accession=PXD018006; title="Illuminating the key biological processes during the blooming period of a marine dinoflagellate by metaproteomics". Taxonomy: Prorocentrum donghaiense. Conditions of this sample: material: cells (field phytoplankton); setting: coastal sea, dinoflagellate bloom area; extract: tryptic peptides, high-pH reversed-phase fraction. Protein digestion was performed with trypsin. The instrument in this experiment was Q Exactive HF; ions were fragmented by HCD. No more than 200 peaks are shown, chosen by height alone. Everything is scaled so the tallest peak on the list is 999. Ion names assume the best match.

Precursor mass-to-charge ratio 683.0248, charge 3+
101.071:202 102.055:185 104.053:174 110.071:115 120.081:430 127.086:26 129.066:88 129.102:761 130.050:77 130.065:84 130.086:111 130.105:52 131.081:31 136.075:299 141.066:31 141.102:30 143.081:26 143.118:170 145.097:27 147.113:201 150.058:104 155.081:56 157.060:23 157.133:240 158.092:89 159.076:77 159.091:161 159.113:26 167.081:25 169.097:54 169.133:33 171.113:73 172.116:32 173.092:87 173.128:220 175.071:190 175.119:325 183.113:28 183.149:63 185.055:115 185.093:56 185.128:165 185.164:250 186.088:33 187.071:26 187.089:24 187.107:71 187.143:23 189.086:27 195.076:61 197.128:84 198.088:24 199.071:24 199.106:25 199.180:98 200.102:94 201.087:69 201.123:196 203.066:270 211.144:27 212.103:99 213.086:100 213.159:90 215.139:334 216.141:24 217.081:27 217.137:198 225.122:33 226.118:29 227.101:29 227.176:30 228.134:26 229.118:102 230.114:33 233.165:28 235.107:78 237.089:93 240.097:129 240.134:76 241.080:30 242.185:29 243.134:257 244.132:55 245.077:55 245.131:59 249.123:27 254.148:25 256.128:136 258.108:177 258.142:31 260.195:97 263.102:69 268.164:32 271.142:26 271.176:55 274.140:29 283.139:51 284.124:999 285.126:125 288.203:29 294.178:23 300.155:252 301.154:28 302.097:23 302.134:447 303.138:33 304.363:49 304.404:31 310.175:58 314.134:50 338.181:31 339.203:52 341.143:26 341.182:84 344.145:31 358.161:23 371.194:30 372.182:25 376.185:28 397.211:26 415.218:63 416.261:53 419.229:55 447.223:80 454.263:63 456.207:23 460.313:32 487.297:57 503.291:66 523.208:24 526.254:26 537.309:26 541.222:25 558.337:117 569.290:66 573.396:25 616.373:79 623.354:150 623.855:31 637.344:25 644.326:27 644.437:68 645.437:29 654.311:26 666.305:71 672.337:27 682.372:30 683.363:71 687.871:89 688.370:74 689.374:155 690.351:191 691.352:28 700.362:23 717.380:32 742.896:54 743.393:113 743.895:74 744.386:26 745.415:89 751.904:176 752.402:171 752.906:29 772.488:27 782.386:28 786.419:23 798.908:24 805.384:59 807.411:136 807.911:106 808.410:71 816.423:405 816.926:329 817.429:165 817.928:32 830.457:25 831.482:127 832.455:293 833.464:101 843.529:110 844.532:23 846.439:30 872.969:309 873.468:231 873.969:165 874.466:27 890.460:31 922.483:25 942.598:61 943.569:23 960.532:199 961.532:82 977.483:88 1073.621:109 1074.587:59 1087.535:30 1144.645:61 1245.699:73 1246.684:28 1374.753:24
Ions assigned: {"175.119": "y1", "288.203": "y2", "416.261": "y3", "503.291": "y4", "616.373": "y5", "745.415": "y6", "832.455": "y7", "960.532": "y8", "782.386": "y13++", "846.439": "y14++", "243.134": "b2", "1087.535": "b9", "816.423": "b14++", "158.092": "y1-NH3", "271.176": "y2-NH3", "225.122": "b2-H2O", "807.411": "b14-H2O++", "102.055": "a1", "215.139": "a2", "101.071": "immonium Q", "104.053": "immonium M", "216.141": "a2 13C", "807.911": "b14-H2O++ 13C", "808.410": "b14-H2O++ 13C2", "816.926": "b14++ 13C", "817.429": "b14++ 13C2", "817.928": "b14++ 13C3", "833.464": "y7 13C", "961.532": "y8 13C"}
Top candidate: ELLKDLDEMKSELSQLR
Posterior probability: 90%
Chemical formula: C87H151N23O31S
Matched intensity: 22%
Measured neutral mass: 2046.053 Da
Likely also present: EKNEETIKDAQEAQTAVAQALTVLK, charge 4, m/z 682.87; its peaks: y1 147.113, y2 260.195, y4 460.313, y5 573.396, y6 644.437, y7 772.488, y8 843.529, y9 942.598